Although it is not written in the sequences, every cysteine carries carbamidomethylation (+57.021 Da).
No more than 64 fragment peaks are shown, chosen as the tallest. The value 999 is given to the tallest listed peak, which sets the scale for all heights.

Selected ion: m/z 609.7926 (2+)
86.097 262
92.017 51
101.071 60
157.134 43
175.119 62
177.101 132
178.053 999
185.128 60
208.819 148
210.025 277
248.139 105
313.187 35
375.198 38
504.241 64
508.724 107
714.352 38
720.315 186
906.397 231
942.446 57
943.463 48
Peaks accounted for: 175.119 = y1 +R; 375.198 = y3 +AE; 504.241 = y4 +E; 720.315 = y6 +SE; 906.397 = y7 +W; 185.128 = b2 +IA; 313.187 = b3 +Q; 508.724 = y8-H2O^2; 157.134 = a2; 86.097 = imm. L/I; 101.071 = imm. Q
Suggested sequence: IAQWSEEAER
Certainty: confident
Elemental formula: C52H79N15O19
Calculated monoisotopic mass: 1217.5677 Da
Mass error: +2.4 ppm
Backbone bonds with an ion: 6 of 9
Measured neutral mass: 1217.571 Da

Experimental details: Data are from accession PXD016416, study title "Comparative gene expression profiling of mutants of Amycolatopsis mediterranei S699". Biological source: Amycolatopsis mediterranei S699. Conditions of this sample: material: cells. The proteins had been digested by trypsin. Spectra were acquired on Q Exactive.